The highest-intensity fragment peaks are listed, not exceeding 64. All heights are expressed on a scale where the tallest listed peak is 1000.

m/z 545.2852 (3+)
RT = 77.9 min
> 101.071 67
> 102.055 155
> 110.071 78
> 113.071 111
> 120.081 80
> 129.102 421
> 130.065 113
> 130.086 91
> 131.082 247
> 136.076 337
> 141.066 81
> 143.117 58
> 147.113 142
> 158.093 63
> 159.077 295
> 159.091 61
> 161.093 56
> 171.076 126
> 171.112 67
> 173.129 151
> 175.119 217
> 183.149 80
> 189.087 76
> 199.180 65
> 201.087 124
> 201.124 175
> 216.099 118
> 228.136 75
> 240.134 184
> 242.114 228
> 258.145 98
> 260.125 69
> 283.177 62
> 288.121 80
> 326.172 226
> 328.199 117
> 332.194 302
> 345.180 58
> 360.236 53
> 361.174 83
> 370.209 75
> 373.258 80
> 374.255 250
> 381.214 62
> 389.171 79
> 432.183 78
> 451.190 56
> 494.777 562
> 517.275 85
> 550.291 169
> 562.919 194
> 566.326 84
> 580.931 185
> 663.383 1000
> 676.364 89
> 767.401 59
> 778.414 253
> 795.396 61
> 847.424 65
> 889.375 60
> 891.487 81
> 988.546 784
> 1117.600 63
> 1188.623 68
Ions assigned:
* 147.113 = y_1
* 381.214 = y_3
* 566.326 = y_4
* 663.383 = y_5
* 332.194 = y_5(2+)
* 778.414 = y_6
* 891.487 = y_7
* 988.546 = y_8
* 494.777 = y_8(2+)
* 1117.600 = y_9
* 1188.623 = y_10
* 159.077 = b_2
* 258.145 = b_3
* 129.102 = y_1-18
* 130.086 = y_1-17
* 550.291 = y_9-18(2+)
* 141.066 = b_2-18
* 240.134 = b_3-18
* 131.082 = a_2
* 161.093 = int. TS-28
* 171.076 = int. TS-18
* 173.129 = int. TV-28
* 189.087 = int. TS
* 201.087 = int. AE
* 201.124 = int. TV
* 242.114 = int. TSA-18
* 260.125 = int. TSA
* 283.177 = int. PK[+57.0215]
* 288.121 = int. SAE
* 326.172 = int. PLD
* 370.209 = int. PK[+57.0215]S
* 517.275 = int. PK[+57.0215]SF
* 102.055 = E immonium
* 120.081 = F immonium
Proposed sequence: GTVTSAEPLDPK[+57.0215]SFK
Posterior probability: 0.90
Alternatives: n/a
Modifications: carbamidomethylation on K12
Monoisotopic mass: 1632.8359 Da
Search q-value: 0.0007
Source protein: ATP synthase subunit 5, mitochondrial (ATP5, P09457)
Taxon: Saccharomyces cerevisiae

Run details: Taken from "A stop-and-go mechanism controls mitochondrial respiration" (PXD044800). The sample under study is from Saccharomyces cerevisiae. Conditions of this sample: material: mitochondria. Protease for the digest: trypsin. Data acquired on Orbitrap Exploris 480.